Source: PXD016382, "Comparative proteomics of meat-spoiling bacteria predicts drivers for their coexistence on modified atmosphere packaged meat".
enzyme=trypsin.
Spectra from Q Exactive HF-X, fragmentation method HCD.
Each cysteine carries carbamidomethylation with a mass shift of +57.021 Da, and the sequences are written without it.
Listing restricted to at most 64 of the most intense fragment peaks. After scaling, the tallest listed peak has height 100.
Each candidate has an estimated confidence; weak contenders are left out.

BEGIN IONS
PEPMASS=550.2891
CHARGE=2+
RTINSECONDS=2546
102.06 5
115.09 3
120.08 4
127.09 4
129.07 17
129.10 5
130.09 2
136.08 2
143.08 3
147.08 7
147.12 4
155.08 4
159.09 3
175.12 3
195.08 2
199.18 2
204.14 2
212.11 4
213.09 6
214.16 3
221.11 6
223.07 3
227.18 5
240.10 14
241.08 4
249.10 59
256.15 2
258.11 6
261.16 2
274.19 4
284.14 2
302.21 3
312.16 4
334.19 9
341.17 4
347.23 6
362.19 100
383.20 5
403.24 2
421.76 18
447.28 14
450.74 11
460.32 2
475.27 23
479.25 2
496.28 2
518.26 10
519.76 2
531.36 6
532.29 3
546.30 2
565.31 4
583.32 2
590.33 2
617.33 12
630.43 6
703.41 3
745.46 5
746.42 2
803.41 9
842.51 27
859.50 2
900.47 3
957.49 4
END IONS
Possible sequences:
- AAGPWVDEVR (probable, 90%)
Mods: none; Formula: C49H74N14O15; Precursor error: +16.2 ppm; Cleavages seen: 8 of 9; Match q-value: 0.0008; Termini: one end was not made by the enzyme; Stretches of unproven order: none
Fragment ions: 102.06: imm. E; 115.09: a2; 143.08: b2; 159.09: imm. W; 175.12: y1; 274.19: y2; 403.24: y3; 450.74: y7 2+; 479.25: y8 2+; 518.26: y4; 617.33: y5; 803.41: y6; 900.47: y7; 957.49: y8